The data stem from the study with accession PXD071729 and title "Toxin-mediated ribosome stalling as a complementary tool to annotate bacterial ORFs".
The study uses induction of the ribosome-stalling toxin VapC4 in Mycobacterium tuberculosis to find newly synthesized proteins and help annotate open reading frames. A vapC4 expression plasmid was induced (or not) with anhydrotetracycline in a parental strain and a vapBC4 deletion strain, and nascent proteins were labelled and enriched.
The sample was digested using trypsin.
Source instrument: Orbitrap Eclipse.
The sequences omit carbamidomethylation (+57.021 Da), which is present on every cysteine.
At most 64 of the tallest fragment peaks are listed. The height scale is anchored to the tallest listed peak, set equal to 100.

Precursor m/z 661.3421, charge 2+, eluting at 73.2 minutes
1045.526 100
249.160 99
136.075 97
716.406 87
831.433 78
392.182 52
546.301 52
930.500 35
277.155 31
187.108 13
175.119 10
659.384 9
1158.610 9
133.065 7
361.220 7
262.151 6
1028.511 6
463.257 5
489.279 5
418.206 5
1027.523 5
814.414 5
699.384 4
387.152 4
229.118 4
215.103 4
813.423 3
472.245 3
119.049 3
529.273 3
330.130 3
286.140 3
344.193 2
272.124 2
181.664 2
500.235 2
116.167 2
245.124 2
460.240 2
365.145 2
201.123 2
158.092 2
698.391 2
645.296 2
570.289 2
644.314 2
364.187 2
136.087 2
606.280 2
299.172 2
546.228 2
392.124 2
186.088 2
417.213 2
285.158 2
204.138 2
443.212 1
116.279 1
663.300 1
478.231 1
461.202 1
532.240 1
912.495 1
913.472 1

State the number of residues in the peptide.
Length: 12 residues.

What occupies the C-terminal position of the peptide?
Arginine, symbol R.

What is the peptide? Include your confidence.
1) YLDVDGIGQVSR | 0.99

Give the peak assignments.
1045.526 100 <y10>
249.160 99 <a2>
136.075 97 <imm. Y>
716.406 87 <y7>
831.433 78 <y8>
392.182 52 <b3>
546.301 52 <y5>
930.500 35 <y9>
277.155 31 <b2>
187.108 13 <int. VS>
175.119 10 <y1>
659.384 9 <y6>
1158.610 9 <y11>
133.065 7 <?>
361.220 7 <y3>
262.151 6 <y2>
1028.511 6 <y10-NH3>
463.257 5 <?>
489.279 5 <y4>
418.206 5 <?>
1027.523 5 <y10-H2O>
814.414 5 <y8-NH3>
699.384 4 <y7-NH3>
387.152 4 <int. DVDG>
229.118 4 <int. LD>
215.103 4 <int. DV>
813.423 3 <y8-H2O>
472.245 3 <?>
119.049 3 <?>
529.273 3 <y5-NH3>
330.130 3 <int. DVD>
286.140 3 <int. DGI>
344.193 2 <y3-NH3>
272.124 2 <int. VDG>
181.664 2 <?>
500.235 2 <?>
116.167 2 <?>
245.124 2 <y2-NH3>
460.240 2 <?>
365.145 2 <?>
201.123 2 <int. LD-CO>
158.092 2 <y1-NH3>
698.391 2 <y7-H2O>
645.296 2 <?>
570.289 2 <?>
644.314 2 <?>
364.187 2 <a3>
136.087 2 <?>
606.280 2 <b5>
299.172 2 <int. IGQ>
546.228 2 <?>
392.124 2 <?>
186.088 2 <int. GQ>
417.213 2 <?>
285.158 2 <int. GQV>
204.138 2 <?>
443.212 1 <int. LDVD>
116.279 1 <?>
663.300 1 <b6>
478.231 1 <?>
461.202 1 <?>
532.240 1 <?>
912.495 1 <y9-H2O>
913.472 1 <y9-NH3>

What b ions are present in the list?
b2, b3, b5 and b6.

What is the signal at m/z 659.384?
At m/z 659.384 the ion is y6, which denotes the last 6 residues (IGQVSR), charge 1+.

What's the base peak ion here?
m/z 1045.526 represents y10, namely the last 10 residues (DVDGIGQVSR), charge 1+.

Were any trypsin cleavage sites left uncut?
None.